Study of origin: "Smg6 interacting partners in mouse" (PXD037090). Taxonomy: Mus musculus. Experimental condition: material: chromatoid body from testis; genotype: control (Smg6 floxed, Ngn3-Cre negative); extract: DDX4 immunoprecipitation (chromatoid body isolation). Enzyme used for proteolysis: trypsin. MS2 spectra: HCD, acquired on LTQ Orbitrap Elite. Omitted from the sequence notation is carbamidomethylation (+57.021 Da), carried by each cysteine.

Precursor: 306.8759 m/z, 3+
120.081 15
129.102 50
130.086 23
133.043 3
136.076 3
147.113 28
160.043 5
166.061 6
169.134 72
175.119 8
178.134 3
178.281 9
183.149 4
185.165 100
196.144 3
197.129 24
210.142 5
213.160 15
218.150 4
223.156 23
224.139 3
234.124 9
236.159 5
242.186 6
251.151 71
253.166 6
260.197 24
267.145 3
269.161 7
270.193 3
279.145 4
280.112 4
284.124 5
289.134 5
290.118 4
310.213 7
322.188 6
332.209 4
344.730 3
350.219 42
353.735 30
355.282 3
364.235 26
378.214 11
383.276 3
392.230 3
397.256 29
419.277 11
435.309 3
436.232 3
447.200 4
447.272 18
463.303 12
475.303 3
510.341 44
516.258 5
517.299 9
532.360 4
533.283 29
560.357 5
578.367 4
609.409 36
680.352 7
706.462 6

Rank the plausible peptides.
VLPVLHLK
Confidence: 0.99

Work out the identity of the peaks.
185.165 a2
129.102 y1-H2O
510.341 y4
350.219 int. VLH
609.409 y5
353.735 y6++
397.256 y3
147.113 y1
364.235 int. LHL
260.197 y2
130.086 y1-NH3
447.272 int. PVLH
213.160 b2
463.303 int. VLHL
310.213 b3
706.462 y6
242.186 y2-H2O
560.357 int. PVLHL
236.159 y6+++